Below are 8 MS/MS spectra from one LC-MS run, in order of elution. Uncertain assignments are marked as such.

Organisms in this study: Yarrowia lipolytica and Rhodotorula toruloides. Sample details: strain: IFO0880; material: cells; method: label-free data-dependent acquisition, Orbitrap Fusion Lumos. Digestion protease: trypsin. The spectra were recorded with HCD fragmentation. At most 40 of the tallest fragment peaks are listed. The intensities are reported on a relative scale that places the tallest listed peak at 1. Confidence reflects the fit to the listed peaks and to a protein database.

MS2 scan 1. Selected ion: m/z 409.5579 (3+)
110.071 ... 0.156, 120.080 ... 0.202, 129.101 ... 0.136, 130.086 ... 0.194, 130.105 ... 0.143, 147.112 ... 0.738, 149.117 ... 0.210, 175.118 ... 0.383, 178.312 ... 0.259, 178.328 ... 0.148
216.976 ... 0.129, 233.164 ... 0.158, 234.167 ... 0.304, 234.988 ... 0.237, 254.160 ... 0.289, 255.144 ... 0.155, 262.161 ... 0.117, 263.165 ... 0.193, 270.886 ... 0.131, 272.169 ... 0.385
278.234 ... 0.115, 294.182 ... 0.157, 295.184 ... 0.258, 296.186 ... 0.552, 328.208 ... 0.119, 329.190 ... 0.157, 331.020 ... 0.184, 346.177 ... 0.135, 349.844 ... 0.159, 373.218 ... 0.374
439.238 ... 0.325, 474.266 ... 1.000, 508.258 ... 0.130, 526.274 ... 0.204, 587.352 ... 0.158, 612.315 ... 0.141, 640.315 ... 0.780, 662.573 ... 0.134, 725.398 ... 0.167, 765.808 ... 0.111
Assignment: RPGQSNLTTPR
P(correct): 99%
Calculated mass: 1225.6527 Da; Share of listed intensity explained: 45%; Order not fixed by the main ion series: R1-P2, G3-Q4
Assigned peaks: [(175.118, "y1"), (254.160, "b2"), (255.144, "y2-NH3"), (272.169, "y2"), (294.182, "y5^2+"), (373.218, "y3"), (439.238, "b4"), (474.266, "y4"), (508.258, "b5-H2O"), (526.274, "b5"), (587.352, "y5"), (612.315, "a6"), (640.315, "b6")]

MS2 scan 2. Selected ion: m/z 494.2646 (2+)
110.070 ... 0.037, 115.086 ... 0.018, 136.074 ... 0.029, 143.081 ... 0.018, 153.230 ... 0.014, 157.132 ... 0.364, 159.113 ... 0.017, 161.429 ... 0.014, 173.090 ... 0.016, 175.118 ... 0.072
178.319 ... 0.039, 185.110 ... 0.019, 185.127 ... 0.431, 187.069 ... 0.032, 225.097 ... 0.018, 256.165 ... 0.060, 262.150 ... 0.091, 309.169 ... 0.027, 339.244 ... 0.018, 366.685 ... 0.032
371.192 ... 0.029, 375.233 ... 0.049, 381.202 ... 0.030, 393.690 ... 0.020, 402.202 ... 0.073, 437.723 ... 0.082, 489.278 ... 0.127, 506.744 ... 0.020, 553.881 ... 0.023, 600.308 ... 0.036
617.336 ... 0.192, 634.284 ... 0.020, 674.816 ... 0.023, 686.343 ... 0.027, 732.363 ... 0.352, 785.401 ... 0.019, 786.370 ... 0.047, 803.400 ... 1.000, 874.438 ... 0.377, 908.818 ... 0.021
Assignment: LAADQNLSR
P(correct): 99%
Calculated mass: 986.5145 Da; Share of listed intensity explained: 90%; Order not fixed by the main ion series: none
Assigned peaks: [(115.086, "internal AA-CO"), (143.081, "internal AA"), (157.132, "a2"), (175.118, "y1"), (185.127, "b2"), (187.069, "internal AD"), (256.165, "b3"), (262.150, "y2"), (309.169, "y5^2+"), (366.685, "y6^2+"), (371.192, "b4"), (375.233, "y3"), (393.690, "y7-NH3^2+"), (402.202, "y7^2+"), (437.723, "y8^2+"), (489.278, "y4"), (600.308, "y5-NH3"), (617.336, "y5"), (732.363, "y6"), (785.401, "y7-H2O"), (786.370, "y7-NH3"), (803.400, "y7"), (874.438, "y8")]

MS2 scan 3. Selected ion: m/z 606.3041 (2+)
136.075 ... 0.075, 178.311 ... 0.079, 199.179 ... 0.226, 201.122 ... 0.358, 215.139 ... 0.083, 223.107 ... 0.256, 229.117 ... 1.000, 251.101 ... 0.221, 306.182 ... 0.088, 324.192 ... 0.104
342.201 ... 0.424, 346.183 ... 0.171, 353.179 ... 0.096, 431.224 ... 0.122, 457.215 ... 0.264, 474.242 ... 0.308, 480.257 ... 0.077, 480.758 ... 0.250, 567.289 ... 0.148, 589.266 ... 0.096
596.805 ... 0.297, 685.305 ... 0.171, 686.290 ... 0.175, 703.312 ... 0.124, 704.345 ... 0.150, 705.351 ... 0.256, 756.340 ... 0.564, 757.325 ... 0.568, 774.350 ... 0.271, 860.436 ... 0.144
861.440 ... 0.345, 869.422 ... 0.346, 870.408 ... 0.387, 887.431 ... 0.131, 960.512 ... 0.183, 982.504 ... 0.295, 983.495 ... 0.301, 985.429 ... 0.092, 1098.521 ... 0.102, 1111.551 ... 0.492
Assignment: IDLTSDASPHR
P(correct): 65%
Assigned peaks: [(201.122, "a2"), (229.117, "b2"), (324.192, "b3-H2O"), (342.201, "b3"), (567.289, "y5"), (870.408, "y8"), (983.495, "y9"), (1098.521, "y10")]

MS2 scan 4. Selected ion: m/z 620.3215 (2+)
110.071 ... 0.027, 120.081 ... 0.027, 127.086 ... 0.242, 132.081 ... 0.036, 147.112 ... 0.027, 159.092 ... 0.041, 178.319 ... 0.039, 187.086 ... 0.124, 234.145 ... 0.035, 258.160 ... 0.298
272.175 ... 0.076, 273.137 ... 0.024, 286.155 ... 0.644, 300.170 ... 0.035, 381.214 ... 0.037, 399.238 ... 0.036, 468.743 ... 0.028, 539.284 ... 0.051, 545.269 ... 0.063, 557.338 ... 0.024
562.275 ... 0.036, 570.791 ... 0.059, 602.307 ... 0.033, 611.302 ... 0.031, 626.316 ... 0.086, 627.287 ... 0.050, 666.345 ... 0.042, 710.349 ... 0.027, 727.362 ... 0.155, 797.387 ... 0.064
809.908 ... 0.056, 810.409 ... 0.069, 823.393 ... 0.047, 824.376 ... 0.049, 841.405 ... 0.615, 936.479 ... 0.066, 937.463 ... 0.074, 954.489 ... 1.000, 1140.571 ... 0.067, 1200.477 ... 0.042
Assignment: VWINTSGTFSK
P(correct): 99%
Calculated mass: 1238.6295 Da; Share of listed intensity explained: 78%; Order not fixed by the main ion series: G7-T8
Assigned peaks: [(120.081, "immonium F"), (147.112, "y1"), (159.092, "immonium W"), (234.145, "y2"), (258.160, "a2"), (272.175, "internal WI-CO"), (286.155, "b2"), (300.170, "internal WI"), (381.214, "y3"), (399.238, "b3"), (468.743, "y9-H2O^2+"), (539.284, "y5"), (562.275, "y10-NH3^2+"), (570.791, "y10^2+"), (626.316, "y6"), (727.362, "y7"), (823.393, "y8-H2O"), (824.376, "y8-NH3"), (841.405, "y8"), (936.479, "y9-H2O"), (937.463, "y9-NH3"), (954.489, "y9"), (1140.571, "y10")]

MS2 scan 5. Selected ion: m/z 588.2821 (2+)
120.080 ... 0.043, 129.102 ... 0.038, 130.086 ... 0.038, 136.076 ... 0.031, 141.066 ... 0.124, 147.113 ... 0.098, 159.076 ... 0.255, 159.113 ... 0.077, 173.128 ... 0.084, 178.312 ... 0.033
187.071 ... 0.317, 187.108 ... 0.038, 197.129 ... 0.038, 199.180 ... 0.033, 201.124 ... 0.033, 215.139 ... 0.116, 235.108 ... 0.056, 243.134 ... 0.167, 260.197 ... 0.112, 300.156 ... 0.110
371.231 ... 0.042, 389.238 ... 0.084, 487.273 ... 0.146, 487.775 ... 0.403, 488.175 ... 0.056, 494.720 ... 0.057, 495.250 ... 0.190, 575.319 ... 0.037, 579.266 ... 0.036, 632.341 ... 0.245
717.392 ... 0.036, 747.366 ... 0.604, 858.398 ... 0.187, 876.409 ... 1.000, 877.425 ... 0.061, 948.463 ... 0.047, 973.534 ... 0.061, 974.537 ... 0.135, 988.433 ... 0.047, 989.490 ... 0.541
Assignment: GEIEDGWELK
P(correct): 95%
Calculated mass: 1174.5506 Da; Share of listed intensity explained: 72%; Order not fixed by the main ion series: G1-E2
Assigned peaks: [(129.102, "y1-H2O"), (130.086, "y1-NH3"), (147.113, "y1"), (159.076, "a2"), (187.071, "b2"), (215.139, "internal EI-CO"), (243.134, "internal EI"), (260.197, "y2"), (300.156, "b3"), (371.231, "y3-H2O"), (389.238, "y3"), (488.175, "internal EDGW"), (495.250, "y8^2+"), (575.319, "y4"), (632.341, "y5"), (747.366, "y6"), (858.398, "y7-H2O"), (876.409, "y7"), (989.490, "y8")]

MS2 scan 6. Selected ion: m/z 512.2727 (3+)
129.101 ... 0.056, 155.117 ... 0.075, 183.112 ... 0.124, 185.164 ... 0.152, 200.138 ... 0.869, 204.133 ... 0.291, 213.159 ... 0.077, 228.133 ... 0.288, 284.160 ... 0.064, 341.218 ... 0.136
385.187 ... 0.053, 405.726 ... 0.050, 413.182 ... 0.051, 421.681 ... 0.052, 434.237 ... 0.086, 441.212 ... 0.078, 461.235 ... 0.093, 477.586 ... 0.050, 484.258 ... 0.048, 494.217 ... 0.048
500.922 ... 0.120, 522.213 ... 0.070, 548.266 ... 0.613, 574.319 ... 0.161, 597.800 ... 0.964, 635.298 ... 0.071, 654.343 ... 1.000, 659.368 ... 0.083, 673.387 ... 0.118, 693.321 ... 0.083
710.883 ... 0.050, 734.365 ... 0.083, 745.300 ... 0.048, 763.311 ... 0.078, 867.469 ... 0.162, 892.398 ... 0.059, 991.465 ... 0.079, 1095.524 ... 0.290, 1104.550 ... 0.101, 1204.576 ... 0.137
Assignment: NLIVC[+125.0477]GHVLAADGK
P(correct): 99%
Calculated mass: 1533.7973 Da; Share of listed intensity explained: 79%; Order not fixed by the main ion series: A10-D12, G13-K14
Assigned peaks: [(129.101, "y1-H2O"), (185.164, "internal IV-CO"), (200.138, "a2"), (204.133, "y2"), (213.159, "internal IV"), (228.133, "b2"), (341.218, "b3"), (405.726, "y8^2+"), (434.237, "y9^2+"), (441.212, "internal IVC[+125.0477]"), (461.235, "y5"), (522.213, "internal VC[+125.0477]GH"), (548.266, "y10^2+"), (574.319, "y6"), (597.800, "y11^2+"), (654.343, "y12^2+"), (673.387, "y7"), (710.883, "y13^2+"), (867.469, "y9"), (1095.524, "y10")]

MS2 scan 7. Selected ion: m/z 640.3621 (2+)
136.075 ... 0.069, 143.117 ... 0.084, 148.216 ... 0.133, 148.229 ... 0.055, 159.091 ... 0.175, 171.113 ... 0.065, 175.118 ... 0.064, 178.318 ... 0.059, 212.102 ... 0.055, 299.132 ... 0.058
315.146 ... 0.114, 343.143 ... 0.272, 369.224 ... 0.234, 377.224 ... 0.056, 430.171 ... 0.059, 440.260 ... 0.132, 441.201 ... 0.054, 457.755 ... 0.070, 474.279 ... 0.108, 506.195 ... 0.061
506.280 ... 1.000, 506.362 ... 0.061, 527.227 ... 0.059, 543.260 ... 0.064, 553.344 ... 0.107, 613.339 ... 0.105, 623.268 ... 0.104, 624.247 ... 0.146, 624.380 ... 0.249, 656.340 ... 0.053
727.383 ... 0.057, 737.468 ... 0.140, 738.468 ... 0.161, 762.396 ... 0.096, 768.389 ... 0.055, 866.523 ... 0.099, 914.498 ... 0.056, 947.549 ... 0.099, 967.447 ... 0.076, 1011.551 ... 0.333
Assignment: LDWQIAIAPPR
P(correct): 95%
Calculated mass: 1278.7085 Da; Share of listed intensity explained: 26%; Order not fixed by the main ion series: L1-Q4
Assigned peaks: [(159.091, "immonium W"), (175.118, "y1"), (369.224, "y3"), (430.171, "internal DWQ"), (440.260, "y4"), (543.260, "b4"), (553.344, "y5"), (624.380, "y6"), (656.340, "b5"), (727.383, "b6"), (737.468, "y7")]

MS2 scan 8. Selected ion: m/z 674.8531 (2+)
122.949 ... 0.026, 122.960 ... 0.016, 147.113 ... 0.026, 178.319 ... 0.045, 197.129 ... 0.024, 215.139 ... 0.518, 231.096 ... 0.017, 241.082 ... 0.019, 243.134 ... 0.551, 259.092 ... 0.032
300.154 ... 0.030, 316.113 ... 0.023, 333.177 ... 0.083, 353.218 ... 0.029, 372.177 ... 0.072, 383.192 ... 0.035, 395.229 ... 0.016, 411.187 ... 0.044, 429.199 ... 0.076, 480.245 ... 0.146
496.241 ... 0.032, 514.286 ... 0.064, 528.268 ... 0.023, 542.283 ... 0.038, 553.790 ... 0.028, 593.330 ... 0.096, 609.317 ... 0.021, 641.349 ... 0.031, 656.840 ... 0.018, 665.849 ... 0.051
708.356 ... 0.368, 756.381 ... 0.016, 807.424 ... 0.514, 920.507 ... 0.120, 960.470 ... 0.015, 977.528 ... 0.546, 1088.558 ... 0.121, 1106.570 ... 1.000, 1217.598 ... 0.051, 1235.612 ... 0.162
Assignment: LEEGLVDIFGEK
P(correct): 99%
Calculated mass: 1347.6922 Da; Share of listed intensity explained: 94%; Order not fixed by the main ion series: G10-E11
Assigned peaks: [(147.113, "y1"), (215.139, "a2"), (231.096, "internal EE-CO"), (241.082, "internal EE-H2O"), (243.134, "b2"), (259.092, "internal EE"), (300.154, "internal EGL"), (316.113, "internal EEG"), (333.177, "y3"), (372.177, "b3"), (411.187, "b4-H2O"), (429.199, "b4"), (480.245, "y4"), (514.286, "a5"), (542.283, "b5"), (553.790, "y10^2+"), (593.330, "y5"), (641.349, "b6"), (665.849, "p-H2O^2+"), (708.356, "y6"), (756.381, "b7"), (807.424, "y7"), (920.507, "y8"), (977.528, "y9"), (1088.558, "y10-H2O"), (1106.570, "y10"), (1217.598, "y11-H2O"), (1235.612, "y11")]